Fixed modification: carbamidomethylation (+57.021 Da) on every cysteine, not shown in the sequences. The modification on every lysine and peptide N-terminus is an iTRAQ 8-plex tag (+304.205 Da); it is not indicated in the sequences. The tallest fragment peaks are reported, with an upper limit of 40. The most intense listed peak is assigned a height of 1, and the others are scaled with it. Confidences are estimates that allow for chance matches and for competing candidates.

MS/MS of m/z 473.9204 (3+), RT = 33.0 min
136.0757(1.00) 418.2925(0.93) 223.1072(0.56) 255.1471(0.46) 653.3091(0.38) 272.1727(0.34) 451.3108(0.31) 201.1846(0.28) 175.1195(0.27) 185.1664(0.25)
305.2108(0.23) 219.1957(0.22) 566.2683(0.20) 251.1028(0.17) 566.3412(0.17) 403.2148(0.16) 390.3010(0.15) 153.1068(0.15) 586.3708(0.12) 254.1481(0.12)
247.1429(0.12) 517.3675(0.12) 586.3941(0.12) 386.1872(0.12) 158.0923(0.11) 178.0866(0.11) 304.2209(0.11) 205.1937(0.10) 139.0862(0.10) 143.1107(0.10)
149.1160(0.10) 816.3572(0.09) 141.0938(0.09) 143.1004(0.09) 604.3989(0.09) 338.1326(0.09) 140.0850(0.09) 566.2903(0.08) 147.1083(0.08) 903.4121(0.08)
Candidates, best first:
- LVSYSYMPR (99%)
Modified residues: only the fixed ones; Monoisotopic mass: 1418.7535 Da; Backbone bonds with an ion: 8 of 8; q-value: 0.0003; Protein's organism: Felis catus; Residues the ladder does not order: none
Matched peaks:
mz,ion
136.0757,imm Y
418.2925,b1
223.1072,int(SY-CO)
255.1471,y2-NH3
653.3091,y5
272.1727,y2
175.1195,y1
305.2108,whole tag
566.2683,y4
251.1028,int(SY)
403.2148,y3
390.3010,a1
517.3675,b2
586.3941,b3-H2O
386.1872,y3-NH3
158.0923,y1-NH3
604.3989,b3
903.4121,y7

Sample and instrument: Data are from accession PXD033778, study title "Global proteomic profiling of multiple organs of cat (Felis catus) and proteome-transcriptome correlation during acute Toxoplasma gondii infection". Organism(s): Felis catus. Recorded for this sample: time: 7 days post-infection. Proteolysis: trypsin. Source instrument: TripleTOF 5600.